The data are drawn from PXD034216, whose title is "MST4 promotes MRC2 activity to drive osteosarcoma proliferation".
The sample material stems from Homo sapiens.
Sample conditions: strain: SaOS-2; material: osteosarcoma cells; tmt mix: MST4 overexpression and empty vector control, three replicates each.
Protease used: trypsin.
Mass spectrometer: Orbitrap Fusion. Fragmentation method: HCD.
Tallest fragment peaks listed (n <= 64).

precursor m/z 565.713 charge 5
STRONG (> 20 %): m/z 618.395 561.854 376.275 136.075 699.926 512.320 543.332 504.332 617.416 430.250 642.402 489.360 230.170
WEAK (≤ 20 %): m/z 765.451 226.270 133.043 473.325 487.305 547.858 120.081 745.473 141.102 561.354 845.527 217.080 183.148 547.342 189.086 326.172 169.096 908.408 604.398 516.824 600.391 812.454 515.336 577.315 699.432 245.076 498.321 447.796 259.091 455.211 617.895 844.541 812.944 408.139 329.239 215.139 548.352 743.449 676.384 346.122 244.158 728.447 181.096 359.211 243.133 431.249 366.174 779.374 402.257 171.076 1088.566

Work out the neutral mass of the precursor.
Take the m/z, subtract 1.00728, multiply what remains by 5, and you get 2823.529 Da.

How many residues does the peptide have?
Residues: 21.

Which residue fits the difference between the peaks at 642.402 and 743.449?
The spacing comes out at 101.047. That corresponds to threonine (T), residue mass 101.048.

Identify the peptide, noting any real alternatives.
[+229.1629]-EAIVTSEELGQDLEHVEVLQK[+229.1629] (prob. 99%)

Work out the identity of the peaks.
230.170 -> whole tag | 244.158 -> y2-NH3^2 | 346.122 -> int. SEE | 359.211 -> b1 | 366.174 -> int. EHV | 376.275 -> y1 | 402.257 -> a2 | 430.250 -> b2 | 487.305 -> y2-NH3 | 504.332 -> y2 | 515.336 -> a3 | 543.332 -> b3 | 600.391 -> y3-NH3 | 617.416 -> y3 | 642.402 -> b4 | 743.449 -> b5 | 812.454 -> y12^2 | 845.527 -> y5 | 1088.566 -> b8

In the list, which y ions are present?
y1, y2, y3, y5 and y12.